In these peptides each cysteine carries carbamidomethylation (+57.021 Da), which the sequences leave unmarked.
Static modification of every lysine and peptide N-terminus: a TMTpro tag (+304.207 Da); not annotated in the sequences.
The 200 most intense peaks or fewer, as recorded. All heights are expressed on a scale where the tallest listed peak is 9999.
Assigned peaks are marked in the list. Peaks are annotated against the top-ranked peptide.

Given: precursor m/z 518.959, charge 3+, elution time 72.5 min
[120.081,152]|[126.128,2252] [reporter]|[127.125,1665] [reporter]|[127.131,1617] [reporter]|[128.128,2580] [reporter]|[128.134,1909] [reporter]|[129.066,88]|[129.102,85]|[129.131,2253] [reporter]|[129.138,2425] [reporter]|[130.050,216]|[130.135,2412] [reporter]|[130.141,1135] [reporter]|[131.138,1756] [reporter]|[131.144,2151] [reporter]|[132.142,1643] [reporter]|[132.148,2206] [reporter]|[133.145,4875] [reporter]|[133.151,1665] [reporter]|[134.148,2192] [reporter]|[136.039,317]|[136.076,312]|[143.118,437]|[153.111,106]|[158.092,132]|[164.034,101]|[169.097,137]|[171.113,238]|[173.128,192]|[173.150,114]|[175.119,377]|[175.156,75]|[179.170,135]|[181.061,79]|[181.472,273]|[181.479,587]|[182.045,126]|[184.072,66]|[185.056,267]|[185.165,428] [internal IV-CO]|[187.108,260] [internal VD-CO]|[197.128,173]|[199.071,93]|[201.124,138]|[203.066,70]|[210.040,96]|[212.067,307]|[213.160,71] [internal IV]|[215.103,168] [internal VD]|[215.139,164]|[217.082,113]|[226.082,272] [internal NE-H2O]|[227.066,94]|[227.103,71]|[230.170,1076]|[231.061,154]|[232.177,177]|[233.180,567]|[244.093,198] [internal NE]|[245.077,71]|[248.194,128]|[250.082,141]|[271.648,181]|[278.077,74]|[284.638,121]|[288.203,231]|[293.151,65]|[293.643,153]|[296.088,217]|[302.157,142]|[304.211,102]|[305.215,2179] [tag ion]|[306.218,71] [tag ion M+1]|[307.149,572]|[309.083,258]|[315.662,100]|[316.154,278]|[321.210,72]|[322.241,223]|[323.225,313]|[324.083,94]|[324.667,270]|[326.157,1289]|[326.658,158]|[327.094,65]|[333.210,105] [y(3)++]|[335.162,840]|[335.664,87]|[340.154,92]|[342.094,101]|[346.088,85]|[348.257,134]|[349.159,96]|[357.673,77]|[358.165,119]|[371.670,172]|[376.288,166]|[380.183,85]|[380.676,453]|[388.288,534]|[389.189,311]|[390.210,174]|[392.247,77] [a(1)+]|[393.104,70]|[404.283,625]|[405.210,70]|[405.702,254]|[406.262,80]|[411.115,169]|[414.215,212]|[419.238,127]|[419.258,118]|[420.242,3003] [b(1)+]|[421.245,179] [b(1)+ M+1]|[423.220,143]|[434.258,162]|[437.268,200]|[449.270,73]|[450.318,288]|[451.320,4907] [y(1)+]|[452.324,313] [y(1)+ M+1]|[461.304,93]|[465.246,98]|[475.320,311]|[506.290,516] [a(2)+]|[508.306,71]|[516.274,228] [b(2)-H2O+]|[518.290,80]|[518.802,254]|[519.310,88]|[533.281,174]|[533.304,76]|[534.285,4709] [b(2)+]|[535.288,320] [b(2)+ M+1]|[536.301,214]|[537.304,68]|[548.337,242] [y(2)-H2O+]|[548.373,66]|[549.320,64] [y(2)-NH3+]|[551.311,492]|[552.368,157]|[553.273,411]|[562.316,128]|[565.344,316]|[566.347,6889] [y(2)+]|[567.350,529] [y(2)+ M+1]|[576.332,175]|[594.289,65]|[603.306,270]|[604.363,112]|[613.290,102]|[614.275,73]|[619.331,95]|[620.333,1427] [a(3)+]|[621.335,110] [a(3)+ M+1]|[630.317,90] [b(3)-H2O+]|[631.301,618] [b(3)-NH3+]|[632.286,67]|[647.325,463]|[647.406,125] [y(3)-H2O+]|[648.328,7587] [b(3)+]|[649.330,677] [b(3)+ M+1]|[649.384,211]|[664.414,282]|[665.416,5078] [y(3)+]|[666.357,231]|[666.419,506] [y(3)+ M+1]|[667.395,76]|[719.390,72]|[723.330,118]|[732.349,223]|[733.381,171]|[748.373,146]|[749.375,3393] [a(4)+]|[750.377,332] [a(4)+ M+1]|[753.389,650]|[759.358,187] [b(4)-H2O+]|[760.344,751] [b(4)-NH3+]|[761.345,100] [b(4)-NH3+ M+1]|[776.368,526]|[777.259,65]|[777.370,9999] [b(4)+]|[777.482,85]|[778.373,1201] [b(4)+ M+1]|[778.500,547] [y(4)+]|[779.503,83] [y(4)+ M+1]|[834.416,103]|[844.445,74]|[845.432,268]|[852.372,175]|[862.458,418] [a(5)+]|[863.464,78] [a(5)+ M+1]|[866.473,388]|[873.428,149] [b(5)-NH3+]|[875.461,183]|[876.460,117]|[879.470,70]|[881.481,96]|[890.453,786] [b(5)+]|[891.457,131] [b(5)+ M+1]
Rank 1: DNNEIVDK, very strong, 99%
Mods: only the fixed ones | Monoisotopic mass: 1553.8546 Da | Intensity explained: 77% | Bond coverage: 7 of 7 | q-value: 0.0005 | Residues the ladder does not order: none

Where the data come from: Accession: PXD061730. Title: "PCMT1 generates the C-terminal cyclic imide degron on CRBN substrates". The study covers Homo sapiens and Mus musculus. Sample conditions: run type: fraction series; material: hippocampus; tmt channels: wild type and Crbn knockout mice (4 each); fraction: 7. Digested with trypsin. Recorded with HCD fragmentation (instrument: Orbitrap Eclipse).